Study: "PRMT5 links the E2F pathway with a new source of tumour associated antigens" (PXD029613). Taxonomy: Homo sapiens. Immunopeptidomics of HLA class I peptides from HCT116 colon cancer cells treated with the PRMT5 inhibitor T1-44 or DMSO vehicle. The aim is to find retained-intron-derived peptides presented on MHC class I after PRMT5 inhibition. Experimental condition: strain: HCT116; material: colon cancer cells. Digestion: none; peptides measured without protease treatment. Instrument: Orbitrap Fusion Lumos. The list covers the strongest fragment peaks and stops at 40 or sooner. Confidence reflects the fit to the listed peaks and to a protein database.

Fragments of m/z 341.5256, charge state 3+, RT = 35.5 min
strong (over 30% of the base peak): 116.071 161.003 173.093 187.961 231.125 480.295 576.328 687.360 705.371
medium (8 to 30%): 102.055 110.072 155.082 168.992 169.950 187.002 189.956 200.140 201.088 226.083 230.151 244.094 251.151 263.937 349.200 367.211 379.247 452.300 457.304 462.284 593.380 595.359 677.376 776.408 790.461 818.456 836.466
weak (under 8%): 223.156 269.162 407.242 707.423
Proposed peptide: AENITKHLP
ID confidence: probable
PTMs: none
Share of listed intensity explained: 31%
Bond coverage: 3 of 8
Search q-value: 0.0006
Protein match: Arginine--tRNA ligase, cytoplasmic (RARS1, P54136)
Position in protein: 138-146
Neutral mass: 1021.555 Da
Residues whose order the peaks leave open: A1-E2, N3-I4, T5-L8
Peak labels:
116.071	y1
595.359	y5
201.088	b2
776.408	b7-H2O
173.093	a2
349.200	internal-TKH-H2O
367.211	internal-TKH
379.247	internal-KHL
480.295	internal-ITKH
102.055	Imm-E
110.072	Imm-H